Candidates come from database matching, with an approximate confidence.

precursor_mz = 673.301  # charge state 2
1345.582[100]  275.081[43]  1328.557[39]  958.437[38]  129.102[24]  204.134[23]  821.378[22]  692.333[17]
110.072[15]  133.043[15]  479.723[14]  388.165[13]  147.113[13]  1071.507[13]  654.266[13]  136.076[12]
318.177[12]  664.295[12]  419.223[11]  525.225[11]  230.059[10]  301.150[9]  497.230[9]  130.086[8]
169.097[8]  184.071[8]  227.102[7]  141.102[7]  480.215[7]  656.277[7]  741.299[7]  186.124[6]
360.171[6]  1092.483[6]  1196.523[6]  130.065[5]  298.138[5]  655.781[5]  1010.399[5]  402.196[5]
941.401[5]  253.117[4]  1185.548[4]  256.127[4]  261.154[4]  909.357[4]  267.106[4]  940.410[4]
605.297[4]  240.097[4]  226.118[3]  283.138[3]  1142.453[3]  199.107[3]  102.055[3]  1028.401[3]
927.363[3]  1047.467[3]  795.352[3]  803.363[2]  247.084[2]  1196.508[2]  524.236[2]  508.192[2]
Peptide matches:
#1 C[Carbamidomethyl]NIHESWTNGK: 0.99
Modifications: carbamidomethylation on C1 | Formula: C56H84N18O19S | Backbone bonds with an ion: 9 of 10
Peak assignments:
- 102.06: immonium E
- 110.07: immonium H
- 129.10: y1-H2O
- 130.09: y1-NH3
- 133.04: a1
- 147.11: y1
- 186.12: y2-H2O
- 204.13: y2
- 247.08: a2
- 267.11: internal-HE
- 275.08: b2
- 301.15: y3-NH3
- 318.18: y3
- 360.17: a3
- 388.17: b3
- 402.20: y4-NH3
- 419.22: y4
- 479.72: y8²⁺
- 497.23: a4
- 508.19: b4-NH3
- 525.23: b4
- 654.27: b5
- 664.30: parent-H2O²⁺
- 692.33: y6
- 741.30: b6
- 803.36: y7-H2O
- 821.38: y7
- 941.40: y8-NH3
- 958.44: y8

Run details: The sample was taken from Nematostella vectensis. The proteins had been digested by trypsin. Acquired on Q Exactive. Where isotope peaks gave a fragment's charge, it was converted to its singly charged m/z.